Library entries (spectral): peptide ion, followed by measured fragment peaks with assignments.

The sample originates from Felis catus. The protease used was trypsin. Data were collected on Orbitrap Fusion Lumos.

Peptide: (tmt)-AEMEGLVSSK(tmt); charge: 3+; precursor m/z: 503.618
> 102.055;57 = Imm-E
> 110.071;265
> 120.081;120
> 136.076;133
> 172.705;57
> 173.129;80
> 173.357;56
> 175.119;108
> 178.239;210
> 201.122;58
> 203.102;70
> 206.544;57
> 226.426;62
> 230.170;751 = tag ion
> 257.171;92
> 295.658;60
> 307.696;91
> 315.259;95
> 340.226;139
> 343.254;249
> 376.276;688 = y1
> 383.724;171
> 390.200;91
> 397.722;304
> 418.250;125
> 430.249;122 = b2
> 433.298;272
> 454.266;63
> 459.313;101
> 463.309;346 = y2
> 464.272;118
> 467.778;63
> 471.309;85
> 475.290;76
> 489.362;168
> 492.302;194
> 495.776;79
> 497.329;219
> 510.817;75
> 511.327;709
> 513.334;77
> 520.992;68
> 534.343;89
> 550.340;761 = y3
> 561.293;82 = b3
> 599.880;73
> 602.445;247
> 629.378;78
> 657.378;203
> 676.384;135
> 690.336;141 = b4
> 699.460;96
> 715.528;86
> 747.354;1000 = b5
> 776.318;94
> 787.267;66
> 790.207;74
> 832.442;232 = a6
> 848.533;73
> 850.523;95
> 860.439;575 = b6
> 892.473;79
> 1083.898;68
> 1340.671;72
How sure: 0.99

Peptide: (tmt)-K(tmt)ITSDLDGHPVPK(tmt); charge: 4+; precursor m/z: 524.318
> 110.071;284 = Imm-H
> 119.081;42
> 136.076;21
> 157.134;31
> 167.093;35 = int GH-CO
> 169.133;180 = int PV-CO
> 185.128;25
> 195.076;22
> 195.088;31 = int GH
> 197.128;71 = int PV
> 230.113;59
> 230.170;105 = tag ion
> 237.168;70 = y2^2
> 294.218;16 = b1^2
> 329.238;22
> 376.276;125 = y1
> 401.285;20 = b3^2
> 460.607;40
> 463.308;16
> 466.275;15
> 466.610;254
> 472.325;26
> 473.328;1000 = y2
> 475.941;141 = b9^3
> 490.289;15
> 492.310;15
> 493.935;18
> 494.270;33
> 497.328;39
> 502.313;248 = b5^2
> 508.292;25 = b10^3
> 531.984;122
> 539.339;73
> 541.315;52 = b11^3
> 558.855;36 = b6^2
> 567.368;34
> 572.396;41 = y3
> 589.357;15
> 610.411;26
> 616.368;443 = b7^2
> 620.847;15
> 634.848;18
> 635.872;18 = b8-H2O^2
> 644.379;26
> 644.879;778 = b8^2
> 652.423;35 = y4-NH3
> 669.449;149 = y4
> 690.406;21
> 691.411;29
> 692.373;18
> 699.410;276
> 713.408;194 = b9^2
> 740.400;25
> 740.899;62
> 784.415;37
> 789.478;21 = y5-NH3
> 840.953;15
> 888.553;18
> 889.562;28
> 891.491;15
> 893.574;29
> 1003.612;29 = b5
> 1231.724;33 = b7
> 1288.745;115 = b8
How sure: 0.99